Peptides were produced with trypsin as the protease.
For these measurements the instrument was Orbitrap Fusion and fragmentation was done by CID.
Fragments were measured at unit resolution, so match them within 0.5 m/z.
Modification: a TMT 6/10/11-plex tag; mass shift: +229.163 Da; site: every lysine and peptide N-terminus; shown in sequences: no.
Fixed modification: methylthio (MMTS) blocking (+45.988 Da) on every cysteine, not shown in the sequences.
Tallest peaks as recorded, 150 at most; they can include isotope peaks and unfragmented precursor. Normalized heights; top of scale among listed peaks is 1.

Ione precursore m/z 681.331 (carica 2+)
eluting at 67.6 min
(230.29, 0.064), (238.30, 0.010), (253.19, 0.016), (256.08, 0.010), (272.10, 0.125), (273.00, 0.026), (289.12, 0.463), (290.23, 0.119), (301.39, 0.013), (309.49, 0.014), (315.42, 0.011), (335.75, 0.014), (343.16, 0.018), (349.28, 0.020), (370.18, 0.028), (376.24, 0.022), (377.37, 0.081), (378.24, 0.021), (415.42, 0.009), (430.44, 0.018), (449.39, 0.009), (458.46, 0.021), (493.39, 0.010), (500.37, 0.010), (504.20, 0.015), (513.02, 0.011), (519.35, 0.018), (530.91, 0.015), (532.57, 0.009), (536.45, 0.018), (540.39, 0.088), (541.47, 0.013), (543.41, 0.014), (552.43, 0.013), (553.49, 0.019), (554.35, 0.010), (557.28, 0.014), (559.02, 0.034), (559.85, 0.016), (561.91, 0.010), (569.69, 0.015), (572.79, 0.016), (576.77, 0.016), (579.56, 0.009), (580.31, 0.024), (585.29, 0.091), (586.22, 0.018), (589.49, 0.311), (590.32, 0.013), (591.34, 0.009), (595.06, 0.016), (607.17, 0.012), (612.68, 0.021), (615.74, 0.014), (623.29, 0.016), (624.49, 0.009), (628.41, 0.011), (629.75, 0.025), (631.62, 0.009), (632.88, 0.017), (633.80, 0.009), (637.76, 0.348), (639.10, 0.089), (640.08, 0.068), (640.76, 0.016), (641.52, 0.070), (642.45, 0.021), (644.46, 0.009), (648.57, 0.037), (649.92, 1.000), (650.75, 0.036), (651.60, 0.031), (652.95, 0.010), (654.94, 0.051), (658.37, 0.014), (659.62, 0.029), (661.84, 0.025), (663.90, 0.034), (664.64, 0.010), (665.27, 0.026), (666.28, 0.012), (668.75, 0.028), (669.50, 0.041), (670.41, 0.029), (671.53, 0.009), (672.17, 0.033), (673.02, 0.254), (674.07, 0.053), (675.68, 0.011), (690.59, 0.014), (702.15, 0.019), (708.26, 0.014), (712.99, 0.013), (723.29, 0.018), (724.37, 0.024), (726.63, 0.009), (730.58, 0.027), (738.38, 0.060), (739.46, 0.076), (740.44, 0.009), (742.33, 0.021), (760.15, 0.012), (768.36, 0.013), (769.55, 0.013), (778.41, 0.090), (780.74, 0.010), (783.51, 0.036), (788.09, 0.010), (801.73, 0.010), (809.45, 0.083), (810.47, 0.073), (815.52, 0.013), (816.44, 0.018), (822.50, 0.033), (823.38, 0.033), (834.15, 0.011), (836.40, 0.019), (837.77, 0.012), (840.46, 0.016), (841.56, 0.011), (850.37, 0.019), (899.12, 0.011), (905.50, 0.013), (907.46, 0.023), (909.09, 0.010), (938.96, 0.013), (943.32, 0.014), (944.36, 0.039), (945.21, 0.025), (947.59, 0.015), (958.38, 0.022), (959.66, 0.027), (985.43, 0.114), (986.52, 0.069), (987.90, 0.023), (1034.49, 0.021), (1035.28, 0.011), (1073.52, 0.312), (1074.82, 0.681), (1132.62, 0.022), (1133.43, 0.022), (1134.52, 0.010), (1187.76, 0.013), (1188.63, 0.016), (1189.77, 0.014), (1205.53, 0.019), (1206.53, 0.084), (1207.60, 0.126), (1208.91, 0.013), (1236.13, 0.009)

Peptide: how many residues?
Its length is 9 residues.

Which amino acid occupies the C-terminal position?
R = arginine.

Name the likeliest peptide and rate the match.
FYVVACDNR (prob. 99%)

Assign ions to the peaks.
289.12 = y2, 822.50 = y7, 985.43 = y8, 377.37 = b1, 540.39 = b2, 738.38 = b4, 809.45 = b5, 958.38 = b6, 1073.52 = b7, 272.10 = y2-17, 378.24 = b1 M+1, 541.47 = b2 M+1, 986.52 = y8 M+1

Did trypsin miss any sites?
No missed sites.

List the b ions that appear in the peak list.
b1, b2, b4, b5, b6 and b7.

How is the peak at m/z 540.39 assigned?
Peak m/z 540.39 -> b2: the first 2 residues (FY), charge 1+.